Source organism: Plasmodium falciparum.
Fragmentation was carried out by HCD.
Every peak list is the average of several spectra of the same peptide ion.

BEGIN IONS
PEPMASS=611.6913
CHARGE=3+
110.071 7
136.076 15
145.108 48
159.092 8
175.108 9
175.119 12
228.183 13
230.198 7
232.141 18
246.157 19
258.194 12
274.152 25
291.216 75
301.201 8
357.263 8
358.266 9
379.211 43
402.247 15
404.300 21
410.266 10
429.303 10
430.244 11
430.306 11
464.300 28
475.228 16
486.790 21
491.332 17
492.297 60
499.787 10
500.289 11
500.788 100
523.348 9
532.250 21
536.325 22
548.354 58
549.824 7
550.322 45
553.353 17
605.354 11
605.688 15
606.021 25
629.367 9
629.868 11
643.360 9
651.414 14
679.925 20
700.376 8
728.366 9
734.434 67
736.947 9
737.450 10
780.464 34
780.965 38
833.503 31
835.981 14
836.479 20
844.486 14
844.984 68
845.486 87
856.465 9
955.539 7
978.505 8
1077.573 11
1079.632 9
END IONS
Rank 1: (+144.10)-ESNGPVK(+144.10)VWGSIK(+144.10), probability 0.99
Theoretical neutral mass: 1832.0522 Da
Intensity explained: 53%
Order not fixed by the main ion series: P5-V6
Identified fragments: intact tag = 145.108 | W immonium = 159.092 | a1 = 246.157 | b1 = 274.152 | y1 = 291.216 | y2 = 404.300 | b3 = 475.228 | y3 = 491.332 | b7++ = 500.788 | b4 = 532.250 | y4 = 548.354 | b8++ = 550.322 | y7++ = 553.353 | precursor-H2O+++ = 605.688 | precursor-NH3+++ = 606.021 | b9++ = 643.360 | y9++ = 651.414 | y10++ = 679.925 | a6 = 700.376 | b6 = 728.366 | y5 = 734.434 | y11++ = 736.947 | y11++ iso1 = 737.450 | y12++ = 780.464 | y12++ iso1 = 780.965 | y6 = 833.503